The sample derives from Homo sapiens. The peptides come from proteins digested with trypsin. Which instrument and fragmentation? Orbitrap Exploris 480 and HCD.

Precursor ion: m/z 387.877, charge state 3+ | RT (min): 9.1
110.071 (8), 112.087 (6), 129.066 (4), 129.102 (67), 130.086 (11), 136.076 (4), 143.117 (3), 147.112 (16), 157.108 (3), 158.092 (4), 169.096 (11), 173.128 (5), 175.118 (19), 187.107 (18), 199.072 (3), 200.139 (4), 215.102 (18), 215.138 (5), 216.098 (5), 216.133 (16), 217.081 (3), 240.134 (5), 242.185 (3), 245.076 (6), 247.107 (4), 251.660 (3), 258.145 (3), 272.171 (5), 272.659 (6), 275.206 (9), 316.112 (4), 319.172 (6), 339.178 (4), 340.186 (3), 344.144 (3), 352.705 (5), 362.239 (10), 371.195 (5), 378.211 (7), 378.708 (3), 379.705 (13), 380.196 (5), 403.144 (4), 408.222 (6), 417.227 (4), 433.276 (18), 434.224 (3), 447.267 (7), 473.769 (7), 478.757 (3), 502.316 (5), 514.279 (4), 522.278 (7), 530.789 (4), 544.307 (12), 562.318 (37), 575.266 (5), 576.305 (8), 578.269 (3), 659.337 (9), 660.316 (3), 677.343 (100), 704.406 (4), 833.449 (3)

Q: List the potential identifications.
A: TNLEKEKGSR
Conf.: 0.99
Lower-ranked matches: none close

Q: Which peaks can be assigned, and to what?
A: 112.087 = R-NH3 immonium | 157.108 = y1-H2O | 158.092 = y1-NH3 | 175.118 = y1 | 199.072 = b2-NH3 | 216.098 = b2 | 319.172 = y3 | 352.705 = y6++ | 408.222 = y7-H2O++ | 417.227 = y7++ | 447.267 = y4 | 473.769 = y8++ | 522.278 = y9-NH3++ | 530.789 = y9++ | 576.305 = y5 | 704.406 = y6 | 833.449 = y7